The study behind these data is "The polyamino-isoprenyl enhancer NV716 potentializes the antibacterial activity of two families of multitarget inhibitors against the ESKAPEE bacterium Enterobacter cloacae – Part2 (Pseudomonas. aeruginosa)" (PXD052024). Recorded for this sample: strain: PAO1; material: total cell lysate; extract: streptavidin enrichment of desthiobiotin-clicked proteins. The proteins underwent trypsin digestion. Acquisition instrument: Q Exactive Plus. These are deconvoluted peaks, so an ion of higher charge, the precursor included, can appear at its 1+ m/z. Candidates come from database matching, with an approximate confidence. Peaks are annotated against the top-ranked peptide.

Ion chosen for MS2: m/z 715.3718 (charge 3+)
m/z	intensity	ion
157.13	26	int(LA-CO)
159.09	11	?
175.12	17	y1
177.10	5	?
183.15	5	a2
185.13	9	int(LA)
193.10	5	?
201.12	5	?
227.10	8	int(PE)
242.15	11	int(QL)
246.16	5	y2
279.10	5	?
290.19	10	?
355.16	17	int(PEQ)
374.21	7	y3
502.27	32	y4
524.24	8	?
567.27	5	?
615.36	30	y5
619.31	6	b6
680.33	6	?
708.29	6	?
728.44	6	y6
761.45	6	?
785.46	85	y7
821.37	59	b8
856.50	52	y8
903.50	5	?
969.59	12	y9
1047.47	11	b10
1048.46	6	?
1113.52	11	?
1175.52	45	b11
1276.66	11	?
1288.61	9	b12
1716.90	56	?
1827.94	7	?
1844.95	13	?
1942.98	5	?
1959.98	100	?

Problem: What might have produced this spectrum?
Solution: IPSSAYSDPEQLAGLLQQAR, high, 98%